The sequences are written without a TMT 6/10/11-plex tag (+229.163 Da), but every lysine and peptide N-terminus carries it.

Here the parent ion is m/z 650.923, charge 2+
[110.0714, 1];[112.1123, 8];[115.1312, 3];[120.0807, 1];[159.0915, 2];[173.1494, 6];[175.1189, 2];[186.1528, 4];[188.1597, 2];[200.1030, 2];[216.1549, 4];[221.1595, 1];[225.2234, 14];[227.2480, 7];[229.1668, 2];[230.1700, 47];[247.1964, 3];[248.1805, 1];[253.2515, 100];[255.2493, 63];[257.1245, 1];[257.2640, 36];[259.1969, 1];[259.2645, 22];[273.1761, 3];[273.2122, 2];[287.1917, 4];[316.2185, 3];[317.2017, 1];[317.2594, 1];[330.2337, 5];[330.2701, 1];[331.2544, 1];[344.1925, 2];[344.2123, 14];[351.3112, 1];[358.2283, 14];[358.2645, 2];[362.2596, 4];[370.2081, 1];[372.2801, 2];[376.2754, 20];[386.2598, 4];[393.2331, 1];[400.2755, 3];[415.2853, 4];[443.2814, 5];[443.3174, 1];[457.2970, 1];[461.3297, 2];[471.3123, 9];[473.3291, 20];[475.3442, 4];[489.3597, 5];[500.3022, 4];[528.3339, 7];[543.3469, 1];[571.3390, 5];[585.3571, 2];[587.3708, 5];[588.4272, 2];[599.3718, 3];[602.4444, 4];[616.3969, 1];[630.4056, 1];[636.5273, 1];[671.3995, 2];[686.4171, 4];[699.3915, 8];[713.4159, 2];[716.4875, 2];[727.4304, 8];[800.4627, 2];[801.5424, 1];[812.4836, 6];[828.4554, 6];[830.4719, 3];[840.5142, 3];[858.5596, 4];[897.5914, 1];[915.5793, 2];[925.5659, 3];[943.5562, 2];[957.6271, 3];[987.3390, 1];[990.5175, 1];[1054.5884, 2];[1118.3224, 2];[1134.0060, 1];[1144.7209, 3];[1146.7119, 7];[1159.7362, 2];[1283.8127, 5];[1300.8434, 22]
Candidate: NVGAQLIK (90%)
Mods: only the fixed ones
Bonds covered: 7 of 7
Assignments: {"tag ion": 230.1700, "a1": 316.2185, "b1": 344.2123, "y1-H2O": 358.2645, "y1": 376.2754, "a2": 415.2853, "b2": 443.2814, "y2": 489.3597, "b3": 500.3022, "a4": 543.3469, "b4": 571.3390, "y3": 602.4444, "a5": 671.3995, "b5": 699.3915, "y5": 801.5424, "b6": 812.4836, "y6": 858.5596, "b7": 925.5659, "y7": 957.6271}

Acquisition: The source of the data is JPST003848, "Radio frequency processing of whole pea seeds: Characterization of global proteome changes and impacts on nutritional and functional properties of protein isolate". The sample was sourced from Lathyrus oleraceus subsp. oleraceus. Digested with trypsin. Instrument = Q Exactive.